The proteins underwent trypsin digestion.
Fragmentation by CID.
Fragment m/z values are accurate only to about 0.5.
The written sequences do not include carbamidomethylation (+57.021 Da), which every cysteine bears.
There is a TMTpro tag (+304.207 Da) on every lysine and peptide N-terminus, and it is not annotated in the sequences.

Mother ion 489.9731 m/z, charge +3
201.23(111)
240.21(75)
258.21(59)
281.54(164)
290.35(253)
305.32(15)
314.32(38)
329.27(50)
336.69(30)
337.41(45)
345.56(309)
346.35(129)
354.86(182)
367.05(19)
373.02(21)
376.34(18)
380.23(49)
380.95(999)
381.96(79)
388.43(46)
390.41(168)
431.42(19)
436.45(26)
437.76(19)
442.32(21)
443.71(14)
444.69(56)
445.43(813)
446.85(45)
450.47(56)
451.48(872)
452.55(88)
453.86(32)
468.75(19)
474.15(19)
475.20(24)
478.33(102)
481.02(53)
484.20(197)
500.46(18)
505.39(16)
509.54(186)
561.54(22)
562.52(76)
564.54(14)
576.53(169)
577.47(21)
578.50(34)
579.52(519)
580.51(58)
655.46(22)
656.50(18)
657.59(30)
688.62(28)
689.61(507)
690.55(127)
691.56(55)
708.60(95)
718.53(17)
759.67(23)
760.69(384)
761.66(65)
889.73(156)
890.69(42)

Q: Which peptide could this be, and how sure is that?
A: SLALAEQK
ID confidence: 99%
Other possibilities: nothing close

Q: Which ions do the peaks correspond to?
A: y2^2+ 290.35, b4^2+ 345.56, y3^2+ 354.86, b5^2+ 380.95, y4^2+ 390.41, b6-H2O^2+ 436.45, b6^2+ 445.43, y5^2+ 446.85, y1 451.48, y1 13C 452.55, prec-H2O^3+ 484.20, b7^2+ 509.54, y2-H2O 561.54, y2-NH3 562.52, b3 576.53, b3 13C 577.47, y2 579.52, y2 13C 580.51, b4 689.61, y3 708.60, b5 760.69, b5 13C 761.66, b6 889.73, b6 13C 890.69

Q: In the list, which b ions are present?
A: b3, b4, b5, b6 and b7.